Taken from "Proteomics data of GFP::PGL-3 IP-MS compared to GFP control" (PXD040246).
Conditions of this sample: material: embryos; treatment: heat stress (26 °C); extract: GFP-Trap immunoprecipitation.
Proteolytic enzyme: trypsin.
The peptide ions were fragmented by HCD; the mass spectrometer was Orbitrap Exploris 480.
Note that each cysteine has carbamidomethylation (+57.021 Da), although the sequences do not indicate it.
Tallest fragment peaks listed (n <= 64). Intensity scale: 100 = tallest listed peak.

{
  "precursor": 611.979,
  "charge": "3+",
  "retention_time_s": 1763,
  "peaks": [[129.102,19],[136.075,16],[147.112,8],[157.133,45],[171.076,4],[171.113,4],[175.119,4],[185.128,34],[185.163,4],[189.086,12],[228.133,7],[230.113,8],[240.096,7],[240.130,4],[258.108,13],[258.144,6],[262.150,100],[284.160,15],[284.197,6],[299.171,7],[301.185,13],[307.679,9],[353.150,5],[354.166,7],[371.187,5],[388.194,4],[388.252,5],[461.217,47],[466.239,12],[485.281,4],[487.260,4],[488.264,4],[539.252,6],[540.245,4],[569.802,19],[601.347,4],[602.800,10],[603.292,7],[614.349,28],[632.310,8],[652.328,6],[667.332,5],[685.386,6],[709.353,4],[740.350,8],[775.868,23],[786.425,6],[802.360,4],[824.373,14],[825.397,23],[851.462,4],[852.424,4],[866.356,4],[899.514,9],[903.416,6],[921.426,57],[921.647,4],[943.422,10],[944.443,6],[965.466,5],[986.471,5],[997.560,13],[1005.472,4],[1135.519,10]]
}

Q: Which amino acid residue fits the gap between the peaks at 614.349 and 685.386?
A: The match is alanine (A): gap 71.037, residue mass 71.037.

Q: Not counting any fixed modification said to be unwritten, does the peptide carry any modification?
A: No, there is none to report.

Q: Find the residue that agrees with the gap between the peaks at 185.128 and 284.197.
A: For a gap of 99.069, the match is valine (V), with residue mass 99.068.

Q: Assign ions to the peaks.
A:
157.133  a2
185.128  b2
614.349  y5
825.397  y15++
775.868  y14++
129.102  y1-H2O
136.075  imm Y
1135.519  y10
307.679  y5++
147.112  y1
632.310  y11++
740.350  y13++
685.386  y6
258.144  y2-NH3
284.197  b3
986.471  b10
388.252  y3

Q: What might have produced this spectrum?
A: {"ALVASEKGDDYAPELQK": "99%"}

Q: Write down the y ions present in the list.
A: y1, y3, y5, y6, y10, y11, y13, y14 and y15.

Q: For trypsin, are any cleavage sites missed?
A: 1 skipped, after K7.

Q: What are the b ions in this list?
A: b2, b3 and b10.

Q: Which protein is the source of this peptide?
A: UV excision repair protein RAD23 (rad-23, Q23451), residues 30 to 46.